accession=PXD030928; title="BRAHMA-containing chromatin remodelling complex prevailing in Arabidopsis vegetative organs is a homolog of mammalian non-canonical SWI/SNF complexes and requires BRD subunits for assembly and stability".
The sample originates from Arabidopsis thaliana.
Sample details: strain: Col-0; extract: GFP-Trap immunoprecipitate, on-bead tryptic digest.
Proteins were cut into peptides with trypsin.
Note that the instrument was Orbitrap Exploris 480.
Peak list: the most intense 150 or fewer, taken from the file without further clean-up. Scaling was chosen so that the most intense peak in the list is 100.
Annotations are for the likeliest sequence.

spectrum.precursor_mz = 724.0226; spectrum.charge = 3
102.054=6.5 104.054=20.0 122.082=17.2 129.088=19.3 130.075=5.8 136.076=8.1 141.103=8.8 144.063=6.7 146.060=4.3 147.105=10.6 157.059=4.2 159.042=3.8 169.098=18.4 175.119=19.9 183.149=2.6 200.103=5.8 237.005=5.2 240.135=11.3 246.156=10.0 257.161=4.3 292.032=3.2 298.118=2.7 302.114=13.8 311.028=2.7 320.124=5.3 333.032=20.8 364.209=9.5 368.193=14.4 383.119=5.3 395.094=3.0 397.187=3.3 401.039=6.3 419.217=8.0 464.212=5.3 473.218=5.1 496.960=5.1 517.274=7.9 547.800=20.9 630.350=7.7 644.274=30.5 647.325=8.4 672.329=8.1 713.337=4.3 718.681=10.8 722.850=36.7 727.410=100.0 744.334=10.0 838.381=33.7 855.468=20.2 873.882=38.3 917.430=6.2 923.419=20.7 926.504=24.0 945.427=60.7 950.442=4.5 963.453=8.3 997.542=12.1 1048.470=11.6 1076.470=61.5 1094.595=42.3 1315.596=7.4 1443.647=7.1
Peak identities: 102.054 imm. E | 104.054 imm. M | 141.103 internal PA-CO | 169.098 internal PA | 175.119 y1 | 200.103 internal AQ | 240.135 internal PAA | 364.209 y6++ | 368.193 internal PAAQ | 464.212 b9-H2O++ | 473.218 b9++ | 517.274 y4 | 547.800 y10++ | 672.329 b6 | 727.410 y6 | 855.468 y7 | 917.430 a9 | 926.504 y8 | 945.427 b9 | 997.542 y9 | 1048.470 a10 | 1076.470 b10 | 1094.595 y10 | 1315.596 b13 | 1443.647 b14
Suggested sequence: TAERVDGSEMPAAQPLQVDR [confident]
PTMs: none
Formula: C89H148N28O33S
Monoisotopic mass: 2169.0484 Da
Precursor mass error: -1.1 ppm
Matched intensity: 57%
Backbone bonds with an ion: 9 of 19
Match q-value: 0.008
Neutral mass: 2169.046 Da
Residues the ladder does not order: T1-D6, G7-E9, P15-L16, Q17-D19